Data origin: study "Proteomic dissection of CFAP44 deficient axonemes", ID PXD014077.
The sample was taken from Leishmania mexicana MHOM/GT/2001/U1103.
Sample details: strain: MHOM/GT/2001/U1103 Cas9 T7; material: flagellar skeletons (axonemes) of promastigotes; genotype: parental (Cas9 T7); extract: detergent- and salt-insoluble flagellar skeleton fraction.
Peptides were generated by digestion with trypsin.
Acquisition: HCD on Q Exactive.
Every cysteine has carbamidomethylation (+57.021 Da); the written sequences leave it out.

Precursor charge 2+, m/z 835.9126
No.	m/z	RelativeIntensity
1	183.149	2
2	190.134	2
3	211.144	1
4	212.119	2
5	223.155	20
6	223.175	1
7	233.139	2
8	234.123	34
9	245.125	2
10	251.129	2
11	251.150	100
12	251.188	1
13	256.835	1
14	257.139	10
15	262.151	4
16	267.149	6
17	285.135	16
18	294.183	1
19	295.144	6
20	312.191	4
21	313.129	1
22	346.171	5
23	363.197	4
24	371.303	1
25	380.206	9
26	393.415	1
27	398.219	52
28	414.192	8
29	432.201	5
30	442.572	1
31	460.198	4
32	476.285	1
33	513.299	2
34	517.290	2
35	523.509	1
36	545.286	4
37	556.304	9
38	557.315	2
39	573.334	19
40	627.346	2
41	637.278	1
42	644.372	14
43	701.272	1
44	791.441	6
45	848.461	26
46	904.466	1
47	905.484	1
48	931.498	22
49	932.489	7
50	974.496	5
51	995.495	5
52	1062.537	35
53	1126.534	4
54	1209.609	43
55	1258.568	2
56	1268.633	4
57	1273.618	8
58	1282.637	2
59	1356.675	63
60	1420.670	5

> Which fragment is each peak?
262.151 is y2 +SR, 363.197 is y3 +T, 476.285 is y4 +L, 573.334 is y5 +P, 644.372 is y6 +A, 791.441 is y7 +F, 848.461 is y8 +G, 995.495 is y9 +M[Oxidation], 1126.534 is y10 +M, 1420.670 is y12 +FF, 251.150 is b2 +LH, 398.219 is b3 +F, 545.286 is b4 +F, 245.125 is y2-NH3, 346.171 is y3-NH3, 556.304 is y5-NH3, 627.346 is y6-NH3, 931.498 is y9-CH4SO, 1062.537 is y10-CH4SO, 1209.609 is y11-CH4SO, 1356.675 is y12-CH4SO, 233.139 is b2-H2O, 380.206 is b3-H2O, 223.155 is a2, 517.290 is a4, 183.149 is internal PL-CO, 211.144 is internal PL, 257.139 is internal HF-CO, 267.149 is internal FF-CO, 285.135 is internal HF, 294.183 is internal PLT-H2O, 295.144 is internal FF, 312.191 is internal PLT, 432.201 is internal HFF

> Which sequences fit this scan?
LHFFMM[Oxidation]GFAPLTSR
Conf.: confident